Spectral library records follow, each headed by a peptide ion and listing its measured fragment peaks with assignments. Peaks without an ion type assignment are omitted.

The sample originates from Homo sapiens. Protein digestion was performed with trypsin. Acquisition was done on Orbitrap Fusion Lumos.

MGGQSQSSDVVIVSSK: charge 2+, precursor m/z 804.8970
147.112	27	y1
189.069	18	b2
234.145	19	y2
243.109	23	int. GGQ
246.091	15	b3
321.176	82	y3
330.140	8	int. GGQS
357.124	10	b4-NH3
374.149	28	b4
420.245	74	y4
461.182	15	b5
533.329	63	y5
571.223	9	b6-H2O
731.460	8	y7
795.897	10	p-H2O++
846.494	15	y8
933.524	38	y9
1003.533	8	y10-NH3
1020.556	100	y10
1131.587	22	y11-NH3
1148.613	36	y11
1218.630	11	y12-NH3
1235.647	68	y12
Estimated confidence: 99%

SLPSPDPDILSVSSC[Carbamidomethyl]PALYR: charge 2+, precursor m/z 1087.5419
157.096	18	int. PS-CO
173.128	15	a2
175.118	11	y1
185.091	42	int. PS
213.087	35	int. PD
298.176	8	b3
300.117	10	int. SPD
326.170	26	int. PDI
397.172	43	int. PSPD
425.167	21	int. PDPD
439.255	10	int. PDIL
526.283	9	int. PDILS
538.251	12	int. PDPDI
619.357	21	y5
651.336	14	int. PDPDIL
779.380	10	y6
789.402	19	y14++
866.411	12	y7
895.440	13	y16++
895.946	28	y16++ isotope
953.452	64	y8
987.487	34	y18++
1052.523	31	y9
1139.549	100	y10
1252.632	76	y11
1365.706	26	y12
1480.746	11	y13
1577.795	88	y14
1789.888	21	y16
Estimated confidence: 99%

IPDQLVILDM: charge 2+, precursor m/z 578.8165
150.058	68	y1
183.149	95	a2
211.143	78	b2
247.073	19	y2-H2O
265.085	86	y2
341.143	20	int. PDQ
454.228	42	b4
553.295	54	int. PDQLV
567.317	34	b5
666.381	100	b6
779.464	61	b7
Estimated confidence: 99%

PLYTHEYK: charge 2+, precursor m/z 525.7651
110.071	62	immonium H
129.102	100	y1-H2O
130.085	18	y1-NH3
136.075	31	immonium Y
147.112	41	y1
183.148	92	a2
211.144	26	b2
310.176	17	y2
350.146	27	int. THE-H2O
368.154	21	int. THE
576.275	16	y4
677.320	23	y5
840.387	86	y6
953.465	59	y7
Estimated confidence: 99%

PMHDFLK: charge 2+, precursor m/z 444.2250
110.071	56	immonium H
120.080	100	immonium F
129.102	80	y1-H2O
130.086	47	y1-NH3
147.112	92	y1
201.105	86	a2
229.103	15	b2
253.093	32	int. HD
260.196	23	y2
330.179	23	y5++
384.131	13	int. MHD
400.160	38	int. HDF
407.266	24	y3
481.187	33	b4
513.242	14	int. HDFL
522.289	22	y4
628.256	25	b5
659.352	69	y5
790.393	50	y6
Estimated confidence: 99%